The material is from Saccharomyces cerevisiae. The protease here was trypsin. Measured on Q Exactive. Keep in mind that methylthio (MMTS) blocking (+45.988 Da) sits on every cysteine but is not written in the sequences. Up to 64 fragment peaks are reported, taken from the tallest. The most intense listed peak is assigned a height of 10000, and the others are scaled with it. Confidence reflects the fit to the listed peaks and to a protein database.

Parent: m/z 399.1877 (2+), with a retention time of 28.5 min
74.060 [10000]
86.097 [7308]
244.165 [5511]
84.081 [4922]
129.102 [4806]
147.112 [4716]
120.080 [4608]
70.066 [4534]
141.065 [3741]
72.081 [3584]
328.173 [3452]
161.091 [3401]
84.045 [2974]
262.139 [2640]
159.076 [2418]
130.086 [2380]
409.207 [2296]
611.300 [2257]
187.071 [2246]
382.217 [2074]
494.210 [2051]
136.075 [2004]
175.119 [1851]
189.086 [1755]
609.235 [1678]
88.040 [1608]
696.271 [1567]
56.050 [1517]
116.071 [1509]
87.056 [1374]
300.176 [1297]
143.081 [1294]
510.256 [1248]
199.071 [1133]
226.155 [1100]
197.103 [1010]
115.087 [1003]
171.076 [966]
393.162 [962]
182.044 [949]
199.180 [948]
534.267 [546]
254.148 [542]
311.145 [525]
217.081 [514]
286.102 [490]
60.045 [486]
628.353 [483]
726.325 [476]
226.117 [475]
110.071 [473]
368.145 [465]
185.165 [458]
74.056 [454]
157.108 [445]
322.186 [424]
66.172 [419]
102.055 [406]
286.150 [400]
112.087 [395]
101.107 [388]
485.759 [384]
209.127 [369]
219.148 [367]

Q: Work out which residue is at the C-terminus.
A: K = lysine.

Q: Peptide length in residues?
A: Its length is 7 residues.

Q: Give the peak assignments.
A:
y1 +K	147.11
y2 +D	262.14
y3 +F	409.21
y4 +T	510.26
y5 +T	611.30
y6 +D	726.33
b2 +AD	187.07
y1-H2O	129.10
y1-NH3	130.09
a2	159.08
imm. T	74.06
imm. K-NH3	84.08
imm. D	88.04
imm. K	101.11
imm. F	120.08

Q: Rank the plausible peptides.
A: ADTTFDK (99%)
Looks chimeric with: TSDTCPK/2 at m/z 399.16, with b2 189.09, y2 244.17, y3 393.16, y4 494.21, y5 609.24, y6 696.27